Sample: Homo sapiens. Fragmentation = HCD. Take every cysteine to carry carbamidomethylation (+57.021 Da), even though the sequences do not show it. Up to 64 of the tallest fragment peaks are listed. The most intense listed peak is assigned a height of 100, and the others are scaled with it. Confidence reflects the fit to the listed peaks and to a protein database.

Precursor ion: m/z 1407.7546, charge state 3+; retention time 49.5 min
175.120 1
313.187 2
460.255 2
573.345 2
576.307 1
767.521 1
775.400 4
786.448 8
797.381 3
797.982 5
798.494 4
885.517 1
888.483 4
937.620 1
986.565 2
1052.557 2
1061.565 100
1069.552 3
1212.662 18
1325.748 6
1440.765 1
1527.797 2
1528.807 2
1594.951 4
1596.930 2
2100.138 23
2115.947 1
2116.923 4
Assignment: QLGDICVGNVLQPGAGAIMARIAQFLSDIPETVPLSTVNR
Estimated confidence: good
Formula: C184H306N52O57S2
Calculated monoisotopic mass: 4220.2086 Da
Mass error: +7.9 ppm
Share of listed intensity explained: 34%
Source protein: 3-ketoacyl-CoA thiolase, peroxisomal (ACAA1, P09110)
Order not fixed by the main ion series: Q1-R21, I22-L26, P30-E31, P34-L35, S36-N39
Matched peaks: 175.120 is y1 | 313.187 is int(IAQ) | 460.255 is int(IAQF) | 576.307 is y5 | 786.448 is y7 | 885.517 is y8 | 986.565 is y9 | 1212.662 is y11 | 1325.748 is y12 | 1440.765 is y13 | 1527.797 is y14 | 1528.807 is y14 M+1 | 2100.138 is y19